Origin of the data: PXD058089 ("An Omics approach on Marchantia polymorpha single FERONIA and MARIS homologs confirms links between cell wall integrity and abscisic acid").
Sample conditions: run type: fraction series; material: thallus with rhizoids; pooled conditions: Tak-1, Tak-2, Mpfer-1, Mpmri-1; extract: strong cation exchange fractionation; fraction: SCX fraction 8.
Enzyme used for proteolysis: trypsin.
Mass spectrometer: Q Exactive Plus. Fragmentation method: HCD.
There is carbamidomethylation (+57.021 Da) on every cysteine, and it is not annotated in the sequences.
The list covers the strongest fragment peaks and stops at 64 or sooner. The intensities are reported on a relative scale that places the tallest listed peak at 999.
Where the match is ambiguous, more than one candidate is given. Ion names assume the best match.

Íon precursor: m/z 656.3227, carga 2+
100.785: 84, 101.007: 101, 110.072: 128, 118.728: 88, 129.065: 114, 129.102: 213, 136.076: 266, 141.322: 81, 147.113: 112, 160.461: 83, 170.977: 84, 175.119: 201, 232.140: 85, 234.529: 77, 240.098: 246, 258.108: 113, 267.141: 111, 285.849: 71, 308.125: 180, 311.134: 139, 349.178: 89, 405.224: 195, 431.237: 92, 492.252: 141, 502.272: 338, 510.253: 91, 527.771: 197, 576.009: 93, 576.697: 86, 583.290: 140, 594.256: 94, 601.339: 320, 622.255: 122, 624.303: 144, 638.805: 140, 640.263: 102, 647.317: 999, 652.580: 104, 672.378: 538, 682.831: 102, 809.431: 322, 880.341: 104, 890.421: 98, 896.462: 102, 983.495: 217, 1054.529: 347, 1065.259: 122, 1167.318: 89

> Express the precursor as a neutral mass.
It is 1310.631 Da, since (m/z − 1.00728) × 2 gives that value.

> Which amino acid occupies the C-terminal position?
Arginine, R.

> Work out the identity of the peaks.
175.119 (y1); 431.237 (y4); 502.272 (y5); 601.339 (y6); 672.378 (y7); 809.431 (y8); 405.224 (y8^2+); 896.462 (y9); 983.495 (y10); 492.252 (y10^2+); 1054.529 (y11); 527.771 (y11^2+); 258.108 (b2); 640.263 (b6); 583.290 (y12-17^2+); 240.098 (b2-18); 311.134 (b3-18); 622.255 (b6-18); 647.317 (prec-18^2+); 110.072 (imm. H)

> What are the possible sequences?
EQASSHAVAAANR, probability 0.99